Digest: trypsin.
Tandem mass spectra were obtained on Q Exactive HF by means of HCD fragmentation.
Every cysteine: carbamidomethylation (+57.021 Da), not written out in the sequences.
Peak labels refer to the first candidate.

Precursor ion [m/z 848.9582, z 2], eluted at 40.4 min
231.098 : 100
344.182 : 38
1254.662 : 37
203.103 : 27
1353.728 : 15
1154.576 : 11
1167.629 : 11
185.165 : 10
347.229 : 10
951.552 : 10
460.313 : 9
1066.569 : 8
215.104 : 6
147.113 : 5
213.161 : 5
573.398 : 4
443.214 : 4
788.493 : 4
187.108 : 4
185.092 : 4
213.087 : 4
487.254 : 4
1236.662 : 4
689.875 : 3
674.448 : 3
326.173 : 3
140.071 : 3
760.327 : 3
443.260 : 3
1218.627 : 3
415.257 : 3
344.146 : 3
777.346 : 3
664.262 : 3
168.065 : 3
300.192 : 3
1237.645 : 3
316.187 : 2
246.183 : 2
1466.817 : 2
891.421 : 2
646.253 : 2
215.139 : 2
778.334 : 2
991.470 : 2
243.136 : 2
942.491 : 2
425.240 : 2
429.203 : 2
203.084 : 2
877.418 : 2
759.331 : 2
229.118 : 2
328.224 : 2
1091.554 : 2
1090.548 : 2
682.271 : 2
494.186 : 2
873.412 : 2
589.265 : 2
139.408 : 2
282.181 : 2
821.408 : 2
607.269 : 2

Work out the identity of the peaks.
231.10 b2
344.18 b3
1254.66 y11
203.10 a2
1353.73 y12
1167.63 y10
185.17 IV-CO internal
347.23 y3
951.55 y8
460.31 y4
147.11 y1
213.16 IV internal
573.40 y5
788.49 y7
187.11 VS internal
213.09 b2-H2O
674.45 y6
326.17 b3-H2O
300.19 IVS internal
316.19 a3
246.18 y2
1466.82 y13
215.14 TL internal
243.14 EI internal
425.24 b4-H2O
328.22 TLL internal
494.19 TDYN internal
282.18 IVS-H2O internal

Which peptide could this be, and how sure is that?
TEIVSTDYNTLLTVK
Conf.: 0.99
Other contenders: none close
Apparently also in the isolation window: VDIDVPDVNIEGPDAK [z=2] - b2 215.10, b4 443.21, y5 487.25, y9 942.49, y11 1154.58